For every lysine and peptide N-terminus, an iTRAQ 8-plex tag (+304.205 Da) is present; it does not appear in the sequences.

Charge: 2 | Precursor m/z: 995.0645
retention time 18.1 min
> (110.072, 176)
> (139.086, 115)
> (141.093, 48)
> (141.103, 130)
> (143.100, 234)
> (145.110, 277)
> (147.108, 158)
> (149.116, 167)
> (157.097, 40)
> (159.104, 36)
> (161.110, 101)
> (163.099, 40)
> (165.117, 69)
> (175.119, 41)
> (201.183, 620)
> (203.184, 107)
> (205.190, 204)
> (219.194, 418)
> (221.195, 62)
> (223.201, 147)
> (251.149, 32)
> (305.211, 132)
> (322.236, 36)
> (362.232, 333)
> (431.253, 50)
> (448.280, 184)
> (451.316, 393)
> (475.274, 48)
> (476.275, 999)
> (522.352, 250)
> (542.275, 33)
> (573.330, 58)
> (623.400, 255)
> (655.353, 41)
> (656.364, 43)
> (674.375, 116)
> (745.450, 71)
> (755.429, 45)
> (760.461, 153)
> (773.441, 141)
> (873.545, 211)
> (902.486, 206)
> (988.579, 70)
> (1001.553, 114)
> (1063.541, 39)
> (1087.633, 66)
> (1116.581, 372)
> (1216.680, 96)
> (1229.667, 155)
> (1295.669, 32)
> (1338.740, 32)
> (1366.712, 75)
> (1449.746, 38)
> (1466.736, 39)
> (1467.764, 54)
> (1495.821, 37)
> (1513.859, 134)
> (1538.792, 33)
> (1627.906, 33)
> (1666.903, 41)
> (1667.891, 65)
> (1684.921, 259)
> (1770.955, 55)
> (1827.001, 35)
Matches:
#1 GNPTVEVDLHTAK	very strong, 99%
Modified residues: only the fixed ones | Elemental formula: C73[13C]14H145N23[15N]2O27 | Calculated mass: 1988.1152 Da | Error: -0.4 ppm | Cleavages seen: 12 of 12 | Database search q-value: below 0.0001 | Measured neutral mass: 1988.114 Da | Residues whose order the peaks leave open: none
Annotated peaks: imm. H = 110.072, int. LH = 251.149, tag ion = 305.211, b1+ = 362.232, a2+ = 448.280, y1+ = 451.316, b2+ = 476.275, y2+ = 522.352, b3+ = 573.330, y3+ = 623.400, b4-H2O+ = 656.364, b4+ = 674.375, a5+ = 745.450, b5-H2O+ = 755.429, y4+ = 760.461, b5+ = 773.441, y5+ = 873.545, b6+ = 902.486, y6+ = 988.579, b7+ = 1001.553, y7+ = 1087.633, b8+ = 1116.581, y8+ = 1216.680, b9+ = 1229.667, b10+ = 1366.712, b11-H2O+ = 1449.746, b11+ = 1467.764, y11-H2O+ = 1495.821, y11+ = 1513.859, b12+ = 1538.792, y12+ = 1627.906

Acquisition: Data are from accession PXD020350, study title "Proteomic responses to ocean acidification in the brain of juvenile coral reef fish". Sample: Acanthochromis polyacanthus. Whole brain proteins from AllPrep flow-through, acetone precipitated, urea lysis, trypsin digestion, Sep-Pak desalting, iTRAQ 8-plex labelling of pooled samples, SCX fractionation into 15 fractions, nanoLC-MS/MS on Q Exactive HF, positive mode, top-10 HCD, three technical replicates. Conditions of this sample: material: whole brain; time: juvenile, 5 weeks old; extract: protein, tryptic peptides, SCX fractionated; mixed channels: control and elevated CO2 (short-term, long-term, inter-generational) for sensitive and tolerant parental phenotypes. The digesting enzyme was trypsin. These spectra were measured on Q Exactive HF.